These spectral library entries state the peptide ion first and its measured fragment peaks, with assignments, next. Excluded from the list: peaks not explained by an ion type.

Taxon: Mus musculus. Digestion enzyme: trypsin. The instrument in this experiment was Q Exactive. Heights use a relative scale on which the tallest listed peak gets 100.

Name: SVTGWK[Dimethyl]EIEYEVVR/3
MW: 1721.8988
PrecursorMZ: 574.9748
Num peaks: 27
136.076 8 immonium Y
158.092 2 y1-17
159.092 9 immonium W
159.113 91 a2
175.119 18 y1
187.108 20 b2
257.160 4 y2-17
265.118 2 internal-EY-28
274.187 4 y2
293.113 4 internal-EY
373.255 12 y3
501.282 10 internal-TGWK[Dimethyl]
502.296 11 y4
529.276 2 internal-GWK[Dimethyl]E
596.832 11 y9^2+
665.361 19 y5
689.872 10 y10^2+
718.381 26 y11^2+
759.901 6 y12-18^2+
768.906 100 y12^2+
776.393 2 y6-18
794.404 13 y6
816.422 3 b7
907.487 9 y7
1018.517 2 y8-18
1036.530 15 y8
1192.654 4 y9
Assignment confidence: very likely, 90%

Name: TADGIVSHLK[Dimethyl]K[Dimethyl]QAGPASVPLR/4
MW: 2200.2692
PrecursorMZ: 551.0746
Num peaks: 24
286.140 14 internal-DGI
368.229 9 y3-17
385.255 13 y3
519.992 10 y14^3+
549.003 20 y15^3+
549.336 24 y15^3+ 13C
571.356 8 y5
576.349 9 y11^2+
582.025 43 y16^3+
619.720 10 y17^3+
638.727 59 y18^3+
654.411 15 y12^2+
677.070 100 y19^3+
700.747 23 y20^3+
710.954 18 y13^2+
739.447 13 y7
779.486 18 y14^2+
796.468 14 y8
814.483 8 y15-17^2+
822.998 50 y15^2+
867.508 12 y9
872.534 35 y16^2+
995.562 9 y10
1151.692 6 y11
Assignment confidence: very likely, 90%